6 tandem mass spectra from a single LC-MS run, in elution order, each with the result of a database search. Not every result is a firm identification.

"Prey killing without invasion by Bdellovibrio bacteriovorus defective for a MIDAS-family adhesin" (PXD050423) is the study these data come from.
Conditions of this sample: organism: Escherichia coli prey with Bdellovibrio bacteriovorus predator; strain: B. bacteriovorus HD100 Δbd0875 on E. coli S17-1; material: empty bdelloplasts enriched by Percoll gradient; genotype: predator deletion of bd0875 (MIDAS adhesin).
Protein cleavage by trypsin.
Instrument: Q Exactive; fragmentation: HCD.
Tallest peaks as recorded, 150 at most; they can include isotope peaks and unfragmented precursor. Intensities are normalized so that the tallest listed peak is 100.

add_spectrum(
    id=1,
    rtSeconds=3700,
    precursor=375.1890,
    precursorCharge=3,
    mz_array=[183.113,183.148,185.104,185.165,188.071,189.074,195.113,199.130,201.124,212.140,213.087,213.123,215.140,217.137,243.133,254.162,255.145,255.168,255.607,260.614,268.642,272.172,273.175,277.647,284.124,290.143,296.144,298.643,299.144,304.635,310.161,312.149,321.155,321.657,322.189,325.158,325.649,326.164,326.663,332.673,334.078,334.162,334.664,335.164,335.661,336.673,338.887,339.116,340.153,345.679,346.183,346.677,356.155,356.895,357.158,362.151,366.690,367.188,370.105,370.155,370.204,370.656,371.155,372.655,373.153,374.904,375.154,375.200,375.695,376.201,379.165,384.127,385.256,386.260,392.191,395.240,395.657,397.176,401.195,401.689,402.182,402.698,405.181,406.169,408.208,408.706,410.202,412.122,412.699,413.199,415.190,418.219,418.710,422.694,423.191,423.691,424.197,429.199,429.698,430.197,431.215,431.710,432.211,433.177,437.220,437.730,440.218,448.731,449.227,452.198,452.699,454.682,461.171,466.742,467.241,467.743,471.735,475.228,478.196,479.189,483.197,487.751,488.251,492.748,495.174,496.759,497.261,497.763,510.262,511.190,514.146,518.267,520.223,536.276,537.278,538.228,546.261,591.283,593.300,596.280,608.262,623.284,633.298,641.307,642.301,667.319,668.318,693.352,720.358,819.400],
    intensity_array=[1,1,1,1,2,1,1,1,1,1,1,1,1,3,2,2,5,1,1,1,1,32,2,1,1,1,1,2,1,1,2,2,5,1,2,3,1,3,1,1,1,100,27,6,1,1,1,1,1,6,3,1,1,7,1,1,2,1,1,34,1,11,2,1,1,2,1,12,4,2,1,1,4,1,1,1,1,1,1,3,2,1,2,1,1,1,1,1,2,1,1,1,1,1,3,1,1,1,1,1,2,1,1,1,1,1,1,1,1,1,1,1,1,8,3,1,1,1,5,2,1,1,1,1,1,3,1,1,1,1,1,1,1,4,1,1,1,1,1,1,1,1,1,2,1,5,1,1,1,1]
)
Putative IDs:
1. MLEVLDIPR, carrying a calcium ion in place of two protons (+37.947 Da) at an undetermined site (0.90)
Ion assignments: 217.137 -> a2, 254.162 -> y2-H2O, 255.145 -> y2-NH3, 260.614 -> y4-H2O^2, 272.172 -> y2, 273.175 -> y2 13C, 326.164 -> y5^2, 326.663 -> y5^2 13C, 366.690 -> y6-H2O^2, 367.188 -> y6-H2O^2 13C, 385.256 -> y3, 386.260 -> y3 13C, 431.215 -> y7-H2O^2, 431.710 -> y7-NH3^2, 432.211 -> y7-NH3^2 13C, 440.218 -> y7^2, 487.751 -> y8-H2O^2, 488.251 -> y8-H2O^2 13C, 496.759 -> y8^2, 497.261 -> y8^2 13C, 497.763 -> y8^2 13C2, 520.223 -> y4-H2O, 538.228 -> y4, 633.298 -> y5-H2O

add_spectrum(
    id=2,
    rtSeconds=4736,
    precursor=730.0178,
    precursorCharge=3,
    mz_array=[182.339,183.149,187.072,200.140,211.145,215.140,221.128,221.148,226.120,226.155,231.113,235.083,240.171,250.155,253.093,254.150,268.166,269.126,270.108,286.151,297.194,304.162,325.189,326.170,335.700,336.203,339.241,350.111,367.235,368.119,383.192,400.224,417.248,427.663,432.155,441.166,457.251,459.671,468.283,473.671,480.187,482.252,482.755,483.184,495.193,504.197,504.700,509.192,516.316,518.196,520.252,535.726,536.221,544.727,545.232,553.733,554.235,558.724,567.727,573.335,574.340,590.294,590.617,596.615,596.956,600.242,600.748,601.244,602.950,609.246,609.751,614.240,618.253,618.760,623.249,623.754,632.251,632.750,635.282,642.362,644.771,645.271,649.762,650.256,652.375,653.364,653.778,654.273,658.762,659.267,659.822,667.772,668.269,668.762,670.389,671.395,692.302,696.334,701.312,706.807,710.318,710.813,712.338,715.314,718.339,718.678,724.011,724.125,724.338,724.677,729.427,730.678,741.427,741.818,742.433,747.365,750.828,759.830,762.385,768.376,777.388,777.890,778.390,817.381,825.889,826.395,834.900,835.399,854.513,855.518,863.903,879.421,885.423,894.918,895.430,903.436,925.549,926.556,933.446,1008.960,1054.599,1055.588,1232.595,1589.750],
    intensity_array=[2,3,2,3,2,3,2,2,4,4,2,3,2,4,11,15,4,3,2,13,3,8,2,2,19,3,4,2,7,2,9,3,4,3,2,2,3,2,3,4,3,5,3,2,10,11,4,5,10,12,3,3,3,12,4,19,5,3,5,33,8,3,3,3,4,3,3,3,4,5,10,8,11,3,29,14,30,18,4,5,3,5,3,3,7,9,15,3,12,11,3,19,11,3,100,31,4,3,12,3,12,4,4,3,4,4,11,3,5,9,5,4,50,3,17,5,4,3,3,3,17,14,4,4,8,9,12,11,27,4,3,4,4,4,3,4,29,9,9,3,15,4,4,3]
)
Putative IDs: unidentified

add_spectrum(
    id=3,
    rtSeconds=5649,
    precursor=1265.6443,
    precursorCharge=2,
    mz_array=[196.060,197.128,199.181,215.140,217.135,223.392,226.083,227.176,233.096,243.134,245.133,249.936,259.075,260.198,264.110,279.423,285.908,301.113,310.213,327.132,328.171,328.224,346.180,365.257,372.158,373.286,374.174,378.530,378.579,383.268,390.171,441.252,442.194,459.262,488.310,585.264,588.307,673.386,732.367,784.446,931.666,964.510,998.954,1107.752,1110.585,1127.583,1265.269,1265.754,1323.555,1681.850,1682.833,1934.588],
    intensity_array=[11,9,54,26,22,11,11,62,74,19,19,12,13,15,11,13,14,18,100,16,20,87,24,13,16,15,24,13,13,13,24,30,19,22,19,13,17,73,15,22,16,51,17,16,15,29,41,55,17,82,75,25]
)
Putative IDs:
1. LLTMIEM[+15.9949]PTGGELYYQGQDLLK as its M+1 isotope (0.90)
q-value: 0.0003
Residues whose order the peaks leave open: I5-M7, P8-L13, Y15-Q16, G17-Q18, L21-K22
Ion assignments: 197.128 -> internal-LT-H2O, 199.181 -> a2, 215.140 -> internal-LT, 227.176 -> b2, 233.096 -> internal-TM, 243.134 -> internal-IE, 245.133 -> internal-MI, 260.198 -> y2, 301.113 -> internal-GQD, 310.213 -> b3-H2O, 328.171 -> internal-LTM-H2O, 328.224 -> b3, 346.180 -> internal-LTM, 372.158 -> internal-IEM[+15.9949]-H2O, 373.286 -> y3, 374.174 -> internal-MIE, 390.171 -> internal-IEM[+15.9949], 441.252 -> b4-H2O, 442.194 -> internal-PTGGE, 459.262 -> b4, 488.310 -> y4, 673.386 -> y6, 964.510 -> y8, 1127.583 -> y9, 1681.850 -> y15

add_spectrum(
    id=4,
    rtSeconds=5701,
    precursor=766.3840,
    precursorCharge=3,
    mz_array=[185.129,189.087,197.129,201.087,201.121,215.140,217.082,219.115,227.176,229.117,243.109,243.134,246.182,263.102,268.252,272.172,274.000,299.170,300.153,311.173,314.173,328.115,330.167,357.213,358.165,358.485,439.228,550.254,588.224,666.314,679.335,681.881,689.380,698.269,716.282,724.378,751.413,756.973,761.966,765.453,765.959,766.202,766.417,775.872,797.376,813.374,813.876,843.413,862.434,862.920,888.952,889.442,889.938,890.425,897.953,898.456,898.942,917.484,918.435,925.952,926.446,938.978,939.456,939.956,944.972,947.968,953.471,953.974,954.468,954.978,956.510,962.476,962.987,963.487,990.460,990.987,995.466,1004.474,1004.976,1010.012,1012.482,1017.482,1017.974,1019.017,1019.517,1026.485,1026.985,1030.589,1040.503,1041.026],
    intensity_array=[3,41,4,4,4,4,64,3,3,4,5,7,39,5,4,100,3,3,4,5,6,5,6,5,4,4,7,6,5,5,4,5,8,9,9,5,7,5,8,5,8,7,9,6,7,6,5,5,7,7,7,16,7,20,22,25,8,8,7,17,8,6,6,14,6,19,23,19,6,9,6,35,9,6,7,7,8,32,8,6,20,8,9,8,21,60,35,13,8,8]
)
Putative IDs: unassigned

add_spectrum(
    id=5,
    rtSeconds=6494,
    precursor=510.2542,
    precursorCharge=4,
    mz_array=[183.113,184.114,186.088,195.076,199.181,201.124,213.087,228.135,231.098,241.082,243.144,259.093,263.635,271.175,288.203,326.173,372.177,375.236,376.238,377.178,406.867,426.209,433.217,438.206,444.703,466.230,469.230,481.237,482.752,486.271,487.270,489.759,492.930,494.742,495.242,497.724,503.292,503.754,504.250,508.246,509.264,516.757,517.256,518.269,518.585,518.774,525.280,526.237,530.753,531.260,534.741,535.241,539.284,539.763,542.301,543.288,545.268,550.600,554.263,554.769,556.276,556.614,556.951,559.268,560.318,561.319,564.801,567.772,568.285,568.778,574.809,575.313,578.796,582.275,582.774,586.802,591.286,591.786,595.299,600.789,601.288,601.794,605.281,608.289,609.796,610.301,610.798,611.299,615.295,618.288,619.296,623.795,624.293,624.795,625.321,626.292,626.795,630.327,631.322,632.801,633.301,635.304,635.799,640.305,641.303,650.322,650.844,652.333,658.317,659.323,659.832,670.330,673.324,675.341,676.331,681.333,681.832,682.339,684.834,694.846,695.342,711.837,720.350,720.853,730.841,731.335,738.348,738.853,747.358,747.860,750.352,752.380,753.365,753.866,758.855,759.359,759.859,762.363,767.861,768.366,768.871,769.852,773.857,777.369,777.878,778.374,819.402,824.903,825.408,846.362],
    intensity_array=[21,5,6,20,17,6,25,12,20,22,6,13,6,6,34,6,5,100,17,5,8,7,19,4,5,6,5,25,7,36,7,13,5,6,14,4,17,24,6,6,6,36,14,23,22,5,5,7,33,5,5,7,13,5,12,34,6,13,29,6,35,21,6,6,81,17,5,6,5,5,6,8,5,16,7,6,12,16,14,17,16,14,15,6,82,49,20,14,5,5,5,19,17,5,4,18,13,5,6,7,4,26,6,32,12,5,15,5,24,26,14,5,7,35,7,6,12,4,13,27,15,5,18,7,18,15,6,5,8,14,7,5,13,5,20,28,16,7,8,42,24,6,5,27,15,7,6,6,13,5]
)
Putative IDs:
1. EEILNAVSLAWVDGQSLR with a calcium ion in place of two protons (+37.947 Da); the site is not settled (0.90)
Ion assignments: 231.098 -> a2, 241.082 -> b2-H2O, 243.144 -> y4-H2O^2, 259.093 -> b2, 271.175 -> y2-NH3, 288.203 -> y2, 372.177 -> b3, 375.236 -> y3, 376.238 -> y3 13C, 486.271 -> y4-NH3, 487.270 -> y4-NH3 13C, 503.292 -> y4, 526.237 -> y9-H2O^2, 535.241 -> y9^2, 542.301 -> y5-H2O, 543.288 -> y5-NH3, 560.318 -> y5, 561.319 -> y5 13C, 582.275 -> b5-NH3, 591.786 -> y10^2, 626.292 -> y11-H2O^2, 626.795 -> y11-H2O^2 13C, 635.304 -> y11^2, 652.333 -> b6-H2O, 670.330 -> b6, 676.331 -> y12-NH3^2, 684.834 -> y12^2, 711.837 -> y13-NH3^2, 720.350 -> y13^2, 720.853 -> y13^2 13C, 752.380 -> b7-NH3, 768.366 -> y14-H2O^2, 768.871 -> y14-H2O^2 13C, 777.369 -> y14^2, 824.903 -> y15-H2O^2, 825.408 -> y15-NH3^2

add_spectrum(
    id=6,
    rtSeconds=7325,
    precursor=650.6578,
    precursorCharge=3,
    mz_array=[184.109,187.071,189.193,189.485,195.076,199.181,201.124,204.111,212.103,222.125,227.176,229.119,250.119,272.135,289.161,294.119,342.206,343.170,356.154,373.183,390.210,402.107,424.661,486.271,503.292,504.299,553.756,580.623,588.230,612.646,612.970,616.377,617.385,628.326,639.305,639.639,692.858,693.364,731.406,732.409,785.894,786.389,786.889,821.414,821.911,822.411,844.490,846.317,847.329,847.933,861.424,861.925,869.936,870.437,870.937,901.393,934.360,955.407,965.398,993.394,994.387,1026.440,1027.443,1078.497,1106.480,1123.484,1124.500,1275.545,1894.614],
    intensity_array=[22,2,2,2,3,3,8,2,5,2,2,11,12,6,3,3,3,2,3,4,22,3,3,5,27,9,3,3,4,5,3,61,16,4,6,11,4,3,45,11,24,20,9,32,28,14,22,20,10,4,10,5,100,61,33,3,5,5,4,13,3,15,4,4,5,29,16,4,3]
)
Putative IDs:
1. NPPAGEEEFLLDLLTNR with a sodium ion in place of a proton (+21.982 Da) (unlocalised) (0.90)
Ion assignments: 184.109 -> a2, 187.071 -> internal-GE, 195.076 -> b2-NH3, 199.181 -> internal-LL-CO, 201.124 -> internal-LD-CO, 212.103 -> b2, 227.176 -> internal-LL, 229.119 -> internal-LD, 272.135 -> y2-NH3, 289.161 -> y2, 373.183 -> y3-NH3, 390.210 -> y3, 486.271 -> y4-NH3, 503.292 -> y4, 504.299 -> y4 13C, 612.646 -> y16^3, 616.377 -> y5, 617.385 -> y5 13C, 692.858 -> y11^2, 693.364 -> y11^2 13C, 731.406 -> y6, 732.409 -> y6 13C, 785.894 -> y13^2, 786.389 -> y13^2 13C, 786.889 -> y13^2 13C2, 821.414 -> y14^2, 821.911 -> y14^2 13C, 822.411 -> y14^2 13C2, 844.490 -> y7, 846.317 -> b8, 861.424 -> y15-NH3^2, 861.925 -> y15-NH3^2 13C, 869.936 -> y15^2, 870.437 -> y15^2 13C, 870.937 -> y15^2 13C2, 965.398 -> a9, 993.394 -> b9, 1106.480 -> b10